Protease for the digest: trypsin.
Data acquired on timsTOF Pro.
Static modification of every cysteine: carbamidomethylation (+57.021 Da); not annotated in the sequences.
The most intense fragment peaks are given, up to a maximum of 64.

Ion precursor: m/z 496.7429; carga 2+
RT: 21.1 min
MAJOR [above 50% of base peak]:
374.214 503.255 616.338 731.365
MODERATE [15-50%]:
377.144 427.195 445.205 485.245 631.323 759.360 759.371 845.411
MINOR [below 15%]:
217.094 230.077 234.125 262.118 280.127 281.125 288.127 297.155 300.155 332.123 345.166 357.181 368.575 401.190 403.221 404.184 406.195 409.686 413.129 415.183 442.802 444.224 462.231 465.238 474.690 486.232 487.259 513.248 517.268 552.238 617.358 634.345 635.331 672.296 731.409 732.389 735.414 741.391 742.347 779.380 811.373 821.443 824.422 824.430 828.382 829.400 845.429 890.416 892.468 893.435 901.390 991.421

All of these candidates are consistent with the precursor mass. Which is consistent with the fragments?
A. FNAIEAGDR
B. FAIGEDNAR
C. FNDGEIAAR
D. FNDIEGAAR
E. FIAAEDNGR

Result: D, FNDIEGAAR. Count of matched b and y ions: 3 for A, 1 for B, 5 for C, 7 for D and 1 for E.

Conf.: 0.99
Fragment matches:
ion	m/z
y5+	503.26
y7+	731.37
y4+	374.21
y6+	616.34
y8+	845.41
b3+	377.14
y5-H2O+	485.25
y8-NH3+	828.38
b2+	262.12
y5-NH3+	486.23
int IEG	300.16
int DIEG	415.18
y7-H2O++	357.18
a2+	234.13
int ND	230.08